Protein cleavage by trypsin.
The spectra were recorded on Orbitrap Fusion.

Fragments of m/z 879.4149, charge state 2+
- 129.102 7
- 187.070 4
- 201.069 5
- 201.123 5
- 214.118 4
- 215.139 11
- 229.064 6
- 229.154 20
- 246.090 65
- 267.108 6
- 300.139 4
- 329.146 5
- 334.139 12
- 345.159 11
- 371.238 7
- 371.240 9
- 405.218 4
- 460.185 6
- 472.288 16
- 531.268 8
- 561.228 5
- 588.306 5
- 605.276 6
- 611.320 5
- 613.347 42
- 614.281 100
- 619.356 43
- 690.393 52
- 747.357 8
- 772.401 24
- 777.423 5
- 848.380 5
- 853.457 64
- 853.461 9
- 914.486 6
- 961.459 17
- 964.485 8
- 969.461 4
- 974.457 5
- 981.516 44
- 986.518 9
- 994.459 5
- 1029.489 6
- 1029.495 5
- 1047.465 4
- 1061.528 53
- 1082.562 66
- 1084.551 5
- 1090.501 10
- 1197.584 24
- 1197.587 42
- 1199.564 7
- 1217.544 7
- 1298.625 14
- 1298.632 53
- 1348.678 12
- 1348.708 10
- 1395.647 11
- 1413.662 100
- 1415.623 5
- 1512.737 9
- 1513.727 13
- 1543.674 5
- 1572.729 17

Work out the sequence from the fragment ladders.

With m/z 879.4149 and charge 2+, the precursor has a neutral mass of 1756.815 Da.

y fragments, read from the C-terminus, starting with one water and one proton (19.018):
y2 215.139: +196.121 = a gap consistent with P + V
y3 371.240: +156.101 = R
y4 472.288: +101.048 = T
y5 619.356: +147.068 = F
y6 690.393: +71.037 = A
y7 853.457: +163.064 = Y
y8 981.516: +128.059 = Q
y9 1082.562: +101.046 = T
y10 1197.587: +115.025 = D
y11 1298.632: +101.045 = T
y12 1413.662: +115.030 = D
y13 1512.737: +99.075 = V
Subtract the last y ion from the whole peptide (MH+): 245.09 = a gap consistent with M + N

b series, N-terminal end first, starting from the mass of a proton (1.007):
b2 246.090: +245.083 = a gap consistent with M + N
b3 345.159: +99.069 = V
b4 460.185: +115.026 = D
b5 561.228: +101.043 = T
b 1543.674: +982.446 = a gap (residues unknown)
Step from the final b ion to the whole peptide (MH+ - H2O): 196.14 = a gap consistent with P + V

These singly charged ions give only part of the sequence: (245.083 Da)VDTDTQYAFTR(196.121 Da).

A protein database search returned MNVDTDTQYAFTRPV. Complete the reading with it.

- MN: calculated 245.083, observed 245.083
- PV: calculated 196.121, observed 196.121
Peptide mass: 1756.809 Da (calculated).

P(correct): 0.99
Peak assignments:
214.118: internal NV
215.139: y(2)+
229.064: b(2)-NH3+
246.090: b(2)+
329.146: internal NVD
345.159: b(3)+
371.240: y(3)+
460.185: b(4)+
472.288: y(4)+
561.228: b(5)+
619.356: y(5)+
690.393: y(6)+
853.457: y(7)+
964.485: y(8)-NH3+
981.516: y(8)+
1082.562: y(9)+
1197.587: y(10)+
1298.632: y(11)+
1395.647: y(12)-H2O+
1413.662: y(12)+
1512.737: y(13)+
1543.674: b(13)+